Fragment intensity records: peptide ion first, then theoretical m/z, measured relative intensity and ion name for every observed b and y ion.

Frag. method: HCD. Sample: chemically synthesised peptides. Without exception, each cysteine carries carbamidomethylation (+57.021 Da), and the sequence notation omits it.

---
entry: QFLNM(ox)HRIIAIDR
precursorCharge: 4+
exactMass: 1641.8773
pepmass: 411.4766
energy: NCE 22
peakList:
  175.119: 23.0  # y1
  202.119: 3.4  # y3^2+
  276.134: 4.5  # b2
  290.146: 47.3  # y2
  331.870: 3.3  # y8^3+
  380.882: 8.3  # y9^3+
  390.546: 4.0  # b9^3+
  403.230: 50.1  # y3
  418.896: 100.0  # y10^3+
  428.772: 14.7  # y7^2+
  456.591: 95.5  # y11^3+
  474.267: 40.6  # y4
  497.301: 25.0  # y8^2+
  505.614: 27.6  # y12^3+
  570.819: 12.4  # y9^2+
  587.351: 14.0  # y5
  627.840: 13.8  # y10^2+
  684.382: 3.0  # y11^2+

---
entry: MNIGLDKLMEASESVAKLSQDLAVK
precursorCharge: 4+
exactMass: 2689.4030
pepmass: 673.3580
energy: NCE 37
peakList:
  147.113: 39.0  # y1
  159.113: 1.8  # y3^2+
  246.091: 100.0  # b2
  246.181: 23.1  # y2
  317.218: 15.9  # y3
  359.175: 7.8  # b3
  430.302: 20.4  # y4
  501.303: 9.3  # y9^2+
  536.822: 6.8  # y10^2+
  545.329: 8.9  # y5
  573.288: 4.0  # b10^2+
  629.872: 12.3  # y12^2+
  673.348: 20.0  # b19^3+
  694.393: 5.0  # y13^2+
  737.909: 13.5  # y14^2+
  760.420: 42.8  # y7
  773.428: 11.1  # y15^2+
  778.086: 4.9  # y22^3+
  837.949: 14.0  # y16^2+
  873.504: 44.5  # y8
  885.486: 9.7  # b8
  903.469: 18.0  # y17^2+
  960.011: 11.6  # y18^2+
  1001.599: 24.7  # y9
  1072.636: 28.1  # y10
  1171.704: 5.3  # y11
  1187.603: 3.6  # b22^2+
  1258.737: 7.0  # y12
  1474.811: 3.3  # y14

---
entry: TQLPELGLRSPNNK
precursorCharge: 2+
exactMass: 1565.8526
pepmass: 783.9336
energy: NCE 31
peakList:
  147.113: 2.6  # y1
  230.114: 100.0  # b2
  261.156: 3.0  # y2
  343.198: 20.4  # b3
  375.199: 0.8  # y3
  440.250: 0.6  # b4
  472.251: 3.7  # y4
  499.791: 3.3  # y9^2+
  559.283: 3.7  # y5
  564.312: 1.3  # y10^2+
  569.293: 2.4  # b5
  612.838: 49.9  # y11^2+
  669.380: 20.1  # y12^2+
  682.377: 1.7  # b6
  715.385: 3.9  # y6
  733.410: 1.5  # y13^2+
  739.398: 1.4  # b7
  828.469: 2.3  # y7
  852.483: 0.8  # b8
  885.490: 16.1  # y8
  998.574: 8.6  # y9
  1008.584: 2.1  # b9
  1095.616: 1.5  # b10
  1127.617: 4.3  # y10
  1192.668: 0.7  # b11
  1224.670: 65.5  # y11
  1306.711: 1.3  # b12
  1337.754: 9.3  # y12
  1420.754: 0.6  # b13

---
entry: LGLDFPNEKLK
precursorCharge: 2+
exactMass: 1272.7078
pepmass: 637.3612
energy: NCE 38
peakList:
  147.113: 13.0  # y1
  171.113: 42.4  # b2
  260.197: 11.7  # y2
  284.197: 6.5  # b3
  364.719: 12.6  # y6^2+
  388.292: 19.3  # y3
  399.224: 18.4  # b4
  438.253: 6.3  # y7^2+
  495.766: 0.7  # y8^2+
  517.334: 10.9  # y4
  546.292: 2.3  # b5
  552.308: 0.9  # y9^2+
  564.308: 16.5  # b10^2+
  580.819: 1.2  # y10^2+
  631.377: 12.7  # y5
  728.430: 100.0  # y6
  875.499: 36.1  # y7
  990.525: 26.5  # y8
  1014.525: 3.3  # b9
  1103.609: 3.4  # y9
  1160.631: 12.1  # y10

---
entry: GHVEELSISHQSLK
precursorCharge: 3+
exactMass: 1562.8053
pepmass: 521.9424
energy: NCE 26
peakList:
  147.113: 16.1  # y1
  195.088: 71.7  # b2
  260.197: 3.7  # y2
  294.156: 23.0  # b3
  306.677: 8.8  # y5^2+
  347.229: 6.6  # y3
  350.193: 20.5  # y6^2+
  376.682: 6.8  # b7^2+
  406.735: 9.7  # y7^2+
  423.199: 6.7  # b4
  450.251: 11.3  # y8^2+
  475.287: 11.5  # y4
  476.740: 2.0  # b9^2+
  506.793: 11.8  # y9^2+
  545.270: 4.6  # b10^2+
  552.241: 19.1  # b5
  571.314: 9.9  # y10^2+
  609.299: 9.0  # b11^2+
  612.346: 25.9  # y5
  635.836: 37.0  # y11^2+
  652.815: 13.9  # b12^2+
  665.325: 20.5  # b6
  685.370: 100.0  # y12^2+
  699.378: 65.3  # y6
  709.357: 7.4  # b13^2+
  752.357: 29.9  # b7
  812.462: 15.6  # y7
  865.441: 3.7  # b8
  899.495: 20.4  # y8
  952.473: 4.1  # b9
  1012.579: 3.8  # y9
  1141.621: 1.9  # y10

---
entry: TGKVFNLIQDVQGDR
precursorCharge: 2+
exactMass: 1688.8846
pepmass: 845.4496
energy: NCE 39
peakList:
  159.076: 7.5  # b2
  175.119: 70.9  # y1
  287.171: 39.4  # b3
  290.146: 3.9  # y2
  347.167: 15.9  # y3
  386.240: 68.4  # b4
  475.226: 15.1  # y4
  533.308: 16.5  # b5
  574.294: 100.0  # y5
  647.351: 2.5  # b6
  689.321: 20.4  # y6
  760.435: 3.4  # b7
  817.380: 35.1  # y7
  873.519: 1.3  # b8
  930.464: 53.9  # y8
  1043.548: 29.8  # y9
  1157.591: 35.1  # y10
  1304.659: 60.2  # y11
  1403.728: 19.3  # y12

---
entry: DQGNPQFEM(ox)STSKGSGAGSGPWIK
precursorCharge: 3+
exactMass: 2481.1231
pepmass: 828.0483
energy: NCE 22
peakList:
  147.113: 1.3  # y1
  244.093: 32.0  # b2
  301.114: 7.0  # b3
  415.157: 37.1  # b4
  512.210: 1.5  # b5
  543.329: 1.2  # y4
  572.809: 1.8  # y12^2+
  600.350: 1.5  # y5
  616.325: 2.0  # y13^2+
  640.269: 2.2  # b6
  666.849: 1.3  # y14^2+
  687.382: 1.0  # y6
  710.365: 3.4  # y15^2+
  733.814: 1.2  # b13^2+
  744.404: 3.4  # y7
  783.883: 5.3  # y16^2+
  787.337: 3.0  # b7
  805.841: 1.6  # b15^2+
  815.441: 1.2  # y8
  848.404: 11.6  # y17^2+
  869.870: 0.9  # b17^2+
  872.462: 4.0  # y9
  916.380: 0.9  # b8
  921.938: 11.1  # y18^2+
  959.495: 1.5  # y10
  985.967: 4.3  # y19^2+
  1016.516: 3.2  # y11
  1034.494: 100.0  # y20^2+
  1091.515: 7.5  # y21^2+
  1120.026: 32.4  # y22^2+

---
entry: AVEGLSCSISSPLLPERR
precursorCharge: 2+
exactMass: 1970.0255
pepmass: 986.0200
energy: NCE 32
peakList:
  171.113: 23.8  # b2
  175.119: 61.6  # y1
  300.155: 9.2  # b3
  331.220: 47.3  # y2
  357.177: 19.8  # b4
  470.261: 7.2  # b5
  527.804: 4.7  # y9^2+
  557.315: 26.9  # y4
  627.862: 6.8  # y11^2+
  670.399: 4.8  # y5
  707.877: 5.2  # y12^2+
  751.393: 17.8  # y13^2+
  804.356: 6.7  # b8
  807.935: 7.5  # y14^2+
  836.446: 100.0  # y15^2+
  900.967: 22.5  # y16^2+
  917.440: 5.2  # b9
  1004.472: 4.0  # b10
  1054.600: 10.6  # y9
  1254.716: 5.3  # y11
  1414.725: 7.1  # b14
  1414.747: 7.1  # y12
  1501.779: 7.5  # y13
  1640.820: 5.6  # b16
  1796.921: 9.7  # b17

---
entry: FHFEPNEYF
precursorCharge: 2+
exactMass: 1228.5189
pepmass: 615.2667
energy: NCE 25
peakList:
  166.086: 37.6  # y1
  285.135: 5.8  # b2
  329.150: 29.2  # y2
  329.653: 0.6  # b5^2+
  386.674: 4.8  # b6^2+
  432.203: 5.4  # b3
  451.196: 24.9  # b7^2+
  458.192: 1.1  # y3
  532.727: 6.4  # b8^2+
  561.246: 26.0  # b4
  658.298: 1.8  # b5
  669.288: 5.9  # y5
  772.341: 14.8  # b6
  901.384: 100.0  # b7
  1064.447: 34.0  # b8

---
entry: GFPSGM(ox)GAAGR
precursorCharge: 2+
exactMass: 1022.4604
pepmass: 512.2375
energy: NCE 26
peakList:
  175.119: 0.3  # y1
  205.097: 2.6  # b2
  232.140: 0.5  # y2
  302.150: 0.4  # b3
  303.178: 0.5  # y3
  361.666: 0.2  # y8^2+
  374.215: 0.3  # y4
  389.182: 0.3  # b4
  410.193: 100.0  # y9^2+
  431.236: 1.3  # y5
  446.203: 0.1  # b5
  483.727: 0.6  # y10^2+
  578.271: 0.7  # y6
  593.239: 0.2  # b6
  635.293: 3.3  # y7
  722.325: 4.2  # y8
  792.334: 0.1  # b9
  819.378: 10.3  # y9

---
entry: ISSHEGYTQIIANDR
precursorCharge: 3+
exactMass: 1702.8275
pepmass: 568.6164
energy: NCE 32
peakList:
  175.119: 30.4  # y1
  201.123: 6.7  # b2
  238.117: 1.6  # y4^2+
  290.146: 2.1  # y2
  294.659: 4.3  # y5^2+
  404.189: 16.1  # y3
  425.214: 3.3  # b4
  438.198: 6.1  # b8^2+
  475.226: 83.3  # y4
  502.228: 9.3  # b9^2+
  547.285: 4.3  # y9^2+
  554.257: 12.5  # b5
  558.770: 4.0  # b10^2+
  588.310: 100.0  # y5
  611.278: 5.6  # b6
  615.312: 2.4  # b11^2+
  640.318: 2.6  # y11^2+
  701.394: 38.8  # y6
  774.342: 11.7  # b7
  795.879: 3.4  # y14^2+
  829.453: 8.3  # y7
  875.389: 7.9  # b8
  1003.448: 22.2  # b9
  1116.532: 8.1  # b10

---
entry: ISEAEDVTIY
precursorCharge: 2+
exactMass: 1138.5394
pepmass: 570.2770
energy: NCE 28
peakList:
  182.081: 100.0  # y1
  201.123: 8.8  # b2
  295.165: 14.1  # y2
  401.203: 7.0  # b4
  645.273: 9.3  # b6
  744.341: 6.4  # b7
  845.389: 13.6  # b8
  1026.463: 5.9  # y9

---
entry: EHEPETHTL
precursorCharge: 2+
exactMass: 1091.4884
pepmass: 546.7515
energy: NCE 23
peakList:
  233.150: 19.3  # y2
  267.109: 52.2  # b2
  396.151: 55.1  # b3
  471.256: 19.1  # y4
  482.230: 35.4  # y8^2+
  697.352: 100.0  # y6
  826.394: 53.1  # y7